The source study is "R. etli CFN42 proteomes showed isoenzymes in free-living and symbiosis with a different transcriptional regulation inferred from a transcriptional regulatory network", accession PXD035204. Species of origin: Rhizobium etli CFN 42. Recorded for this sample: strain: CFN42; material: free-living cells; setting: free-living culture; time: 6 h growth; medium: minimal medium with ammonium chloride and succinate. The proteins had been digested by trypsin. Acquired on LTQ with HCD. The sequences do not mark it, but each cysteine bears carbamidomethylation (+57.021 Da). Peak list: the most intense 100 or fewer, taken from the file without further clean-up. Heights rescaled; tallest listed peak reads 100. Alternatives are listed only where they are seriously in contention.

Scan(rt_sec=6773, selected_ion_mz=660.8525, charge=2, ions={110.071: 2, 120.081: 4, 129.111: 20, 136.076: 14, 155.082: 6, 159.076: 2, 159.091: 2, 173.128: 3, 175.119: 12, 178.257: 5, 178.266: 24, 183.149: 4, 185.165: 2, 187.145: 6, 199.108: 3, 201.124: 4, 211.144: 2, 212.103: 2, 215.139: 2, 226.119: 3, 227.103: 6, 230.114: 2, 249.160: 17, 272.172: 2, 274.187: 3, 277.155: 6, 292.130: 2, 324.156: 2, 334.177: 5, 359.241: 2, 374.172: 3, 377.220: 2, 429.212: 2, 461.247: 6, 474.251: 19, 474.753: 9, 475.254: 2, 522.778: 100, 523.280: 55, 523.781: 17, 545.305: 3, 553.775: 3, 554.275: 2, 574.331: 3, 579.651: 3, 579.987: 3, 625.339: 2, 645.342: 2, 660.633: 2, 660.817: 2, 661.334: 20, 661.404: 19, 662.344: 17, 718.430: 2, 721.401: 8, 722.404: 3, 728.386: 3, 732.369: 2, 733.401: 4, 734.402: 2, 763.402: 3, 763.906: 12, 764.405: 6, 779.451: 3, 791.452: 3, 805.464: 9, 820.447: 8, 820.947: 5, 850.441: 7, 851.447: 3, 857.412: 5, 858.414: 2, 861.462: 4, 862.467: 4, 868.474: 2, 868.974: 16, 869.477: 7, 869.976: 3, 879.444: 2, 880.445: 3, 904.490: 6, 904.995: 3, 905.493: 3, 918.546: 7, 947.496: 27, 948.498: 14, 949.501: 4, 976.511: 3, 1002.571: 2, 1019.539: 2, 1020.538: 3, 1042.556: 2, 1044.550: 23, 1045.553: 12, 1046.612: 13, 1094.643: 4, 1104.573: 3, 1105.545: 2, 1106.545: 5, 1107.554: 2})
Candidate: IYPPEFIAQSR
Chance of being right: 99%
Calculated monoisotopic mass: 1319.6874 Da; Cleavages seen: 7 of 10; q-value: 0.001
Fragment ions: 120.081 imm F, 136.076 imm Y, 175.119 y1, 199.108 PE-CO internal, 227.103 PE internal, 249.160 a2, 277.155 b2, 324.156 PPE internal, 374.172 PEF internal, 461.247 y4, 474.251 y8(2+), 474.753 y8(2+)+i, 475.254 y8(2+)+2i, 522.778 y9(2+), 523.280 y9(2+)+i, 523.781 y9(2+)+2i, 574.331 y5, 721.401 y6, 722.404 y6+i, 850.441 y7, 851.447 y7+i, 947.496 y8, 948.498 y8+i, 949.501 y8+2i, 1044.550 y9, 1045.553 y9+i